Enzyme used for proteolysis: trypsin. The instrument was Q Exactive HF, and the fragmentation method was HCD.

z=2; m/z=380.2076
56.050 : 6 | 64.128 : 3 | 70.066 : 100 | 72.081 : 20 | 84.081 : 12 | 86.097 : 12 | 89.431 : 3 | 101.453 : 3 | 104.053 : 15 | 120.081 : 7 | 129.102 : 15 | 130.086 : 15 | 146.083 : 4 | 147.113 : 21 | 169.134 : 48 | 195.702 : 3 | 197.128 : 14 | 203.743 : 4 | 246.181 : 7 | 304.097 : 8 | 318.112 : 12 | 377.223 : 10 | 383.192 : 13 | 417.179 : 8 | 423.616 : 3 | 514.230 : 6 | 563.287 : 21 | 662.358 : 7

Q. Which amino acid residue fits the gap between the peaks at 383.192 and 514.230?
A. A gap of 131.038 fits methionine (M), residue mass 131.040.

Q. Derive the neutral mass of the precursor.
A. 758.401 Da, calculated as (m/z − 1.00728) × 2.

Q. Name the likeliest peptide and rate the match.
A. PVADMVK - very strong, 98%

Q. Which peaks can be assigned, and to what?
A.
147.11 → y(1)
246.18 → y(2)
377.22 → y(3)
563.29 → y(5)
662.36 → y(6)
197.13 → b(2)
383.19 → b(4)
514.23 → b(5)
129.10 → y(1)-H2O
130.09 → y(1)-NH3
169.13 → a(2)
318.11 → internal ADM
417.18 → internal VADM
70.07 → imm. P
72.08 → imm. V
84.08 → imm. K-NH3
104.05 → imm. M

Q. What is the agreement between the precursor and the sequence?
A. Against the calculated m/z of 380.2071, the error is +1.3 ppm.

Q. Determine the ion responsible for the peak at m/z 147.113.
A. m/z 147.113 is identified as y(1), representing the last residue (K), charge 1+.

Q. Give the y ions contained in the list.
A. y1, y2, y3, y5 and y6.

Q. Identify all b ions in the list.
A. b2, b4 and b5.